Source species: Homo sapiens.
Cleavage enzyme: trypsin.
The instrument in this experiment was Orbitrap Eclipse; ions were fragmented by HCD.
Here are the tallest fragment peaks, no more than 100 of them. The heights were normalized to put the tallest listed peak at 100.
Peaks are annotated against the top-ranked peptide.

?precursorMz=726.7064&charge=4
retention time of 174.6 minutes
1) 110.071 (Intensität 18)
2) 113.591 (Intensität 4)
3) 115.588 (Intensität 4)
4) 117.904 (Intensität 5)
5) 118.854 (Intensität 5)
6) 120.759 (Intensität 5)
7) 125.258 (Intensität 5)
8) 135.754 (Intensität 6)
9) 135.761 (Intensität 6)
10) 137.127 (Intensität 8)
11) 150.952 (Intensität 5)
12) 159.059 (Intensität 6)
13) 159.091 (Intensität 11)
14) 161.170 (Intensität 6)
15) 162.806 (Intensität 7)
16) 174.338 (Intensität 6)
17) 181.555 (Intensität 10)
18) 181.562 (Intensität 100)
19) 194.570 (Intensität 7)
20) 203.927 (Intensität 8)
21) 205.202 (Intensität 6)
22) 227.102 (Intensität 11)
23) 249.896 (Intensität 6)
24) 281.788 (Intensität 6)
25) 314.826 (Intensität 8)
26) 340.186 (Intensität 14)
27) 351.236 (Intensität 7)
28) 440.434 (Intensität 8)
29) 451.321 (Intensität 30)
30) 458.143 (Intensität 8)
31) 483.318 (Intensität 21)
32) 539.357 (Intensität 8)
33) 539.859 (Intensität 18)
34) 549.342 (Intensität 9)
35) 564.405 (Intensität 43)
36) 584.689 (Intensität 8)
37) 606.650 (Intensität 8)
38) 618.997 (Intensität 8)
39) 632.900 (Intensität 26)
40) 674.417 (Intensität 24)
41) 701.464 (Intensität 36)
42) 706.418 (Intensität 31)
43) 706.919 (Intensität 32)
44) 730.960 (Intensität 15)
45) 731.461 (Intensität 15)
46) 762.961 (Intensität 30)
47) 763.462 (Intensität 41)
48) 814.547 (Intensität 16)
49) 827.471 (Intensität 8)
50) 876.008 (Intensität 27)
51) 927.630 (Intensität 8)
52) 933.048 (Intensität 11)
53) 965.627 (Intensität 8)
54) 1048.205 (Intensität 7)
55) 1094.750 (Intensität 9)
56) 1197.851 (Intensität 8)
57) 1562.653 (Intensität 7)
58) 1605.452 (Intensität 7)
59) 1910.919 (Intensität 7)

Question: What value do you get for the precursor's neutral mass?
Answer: M = (m/z − 1.00728) × 4 = 2902.796 Da.

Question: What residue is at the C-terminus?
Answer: Lysine, K.

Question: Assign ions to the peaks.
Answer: 451.321 -> y1, 564.405 -> y2, 701.464 -> y3, 351.236 -> y3++, 814.547 -> y4, 927.630 -> y5, 965.627 -> b3, 483.318 -> b3++, 539.859 -> b4++, 632.900 -> b5++, 706.418 -> b6++, 762.961 -> b7++, 876.008 -> b9++, 340.186 -> int. LPE, 110.071 -> imm H, 159.091 -> imm W, 706.919 -> b6++ M+1, 763.462 -> b7++ M+1

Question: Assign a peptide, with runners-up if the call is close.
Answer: (tmtpro)-K(tmtpro)LDLWM(ox)LPEILIIHLK(tmtpro)
Match confidence: confident, 99%

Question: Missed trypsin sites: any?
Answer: It contains 1, located after K1.

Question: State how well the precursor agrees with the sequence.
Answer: Theoretical m/z 726.7049; mass error +2.1 ppm.

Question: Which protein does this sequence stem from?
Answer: Ubiquitin carboxyl-terminal hydrolase 11 (USP11, P51784), residues 814 to 829.

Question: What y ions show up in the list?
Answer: y1, y2, y3, y4 and y5.